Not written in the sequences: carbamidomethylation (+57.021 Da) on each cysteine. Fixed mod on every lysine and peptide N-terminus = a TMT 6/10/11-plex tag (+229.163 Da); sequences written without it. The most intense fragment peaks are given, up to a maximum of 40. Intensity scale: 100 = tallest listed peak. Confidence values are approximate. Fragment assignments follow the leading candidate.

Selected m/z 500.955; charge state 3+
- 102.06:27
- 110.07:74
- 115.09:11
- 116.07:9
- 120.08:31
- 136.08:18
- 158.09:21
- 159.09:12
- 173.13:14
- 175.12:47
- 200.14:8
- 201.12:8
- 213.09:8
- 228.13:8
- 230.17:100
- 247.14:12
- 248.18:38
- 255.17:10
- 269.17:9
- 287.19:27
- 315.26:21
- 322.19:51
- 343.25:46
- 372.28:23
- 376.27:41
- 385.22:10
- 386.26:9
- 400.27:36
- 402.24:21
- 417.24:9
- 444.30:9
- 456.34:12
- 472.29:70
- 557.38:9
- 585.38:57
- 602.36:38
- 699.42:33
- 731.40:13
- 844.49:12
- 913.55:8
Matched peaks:
immonium E	102.06
y1-NH3	158.09
y1	175.12
whole tag	230.17
a1	315.26
b1	343.25
y3-NH3	385.22
y3	402.24
a2	444.30
b2	472.29
a3	557.38
b3	585.38
y5	602.36
b4	699.42
y6	731.40
ID: IELNAETVNLR
Posterior probability: 99%
Alternatives: none
Calculated mass: 1499.8510 Da
Share of listed intensity explained: 51%
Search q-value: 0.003
Source protein: Crystallin beta-gamma domain containing 1 (Crybg1, A0A0G2JG52)
Residues: 1861-1871
Observed mass: 1499.843 Da

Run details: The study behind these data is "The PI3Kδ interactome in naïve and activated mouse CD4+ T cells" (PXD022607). Sample species: Mus musculus. The sample: material: CD4+ T cell blasts; extract: streptavidin affinity purification; mixed: p110δ-AviTag vs control pull-down, unstimulated vs TCR-stimulated. For digestion, trypsin was used. MS2 spectra: HCD, acquired on Q Exactive Plus.